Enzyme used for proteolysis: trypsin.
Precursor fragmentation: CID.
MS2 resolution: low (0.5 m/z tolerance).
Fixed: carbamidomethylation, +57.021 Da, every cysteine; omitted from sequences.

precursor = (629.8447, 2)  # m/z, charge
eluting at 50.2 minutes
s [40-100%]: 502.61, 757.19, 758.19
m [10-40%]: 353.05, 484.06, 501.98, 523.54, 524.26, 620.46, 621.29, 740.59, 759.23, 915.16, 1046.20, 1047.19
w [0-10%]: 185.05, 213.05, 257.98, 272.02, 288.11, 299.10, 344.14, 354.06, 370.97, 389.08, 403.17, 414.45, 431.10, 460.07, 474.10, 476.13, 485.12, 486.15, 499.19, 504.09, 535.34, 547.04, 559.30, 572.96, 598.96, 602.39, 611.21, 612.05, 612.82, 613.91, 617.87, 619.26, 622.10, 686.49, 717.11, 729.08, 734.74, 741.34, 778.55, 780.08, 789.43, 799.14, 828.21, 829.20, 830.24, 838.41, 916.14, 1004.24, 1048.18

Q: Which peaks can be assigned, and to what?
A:
y2: 288.11
y4: 460.07
y5: 547.04
y7: 757.19
y9: 915.16
y10: 1046.20
y10(2+): 523.54
b2: 213.05
b3: 344.14
b4: 431.10
b5: 501.98
b6: 598.96
b8: 799.14
b5-H2O: 484.06
a2: 185.05
a5: 474.10
parent-H2O(2+): 620.46
b5-H2O M+1: 485.12
y7 M+1: 758.19
y9 M+1: 916.14
y10 M+1: 1047.19

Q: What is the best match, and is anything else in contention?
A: VIMSAPLSGDLR [very high, 99%]

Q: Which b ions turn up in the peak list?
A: b2, b3, b4, b5, b6 and b8.

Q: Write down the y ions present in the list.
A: y2, y4, y5, y7, y9 and y10.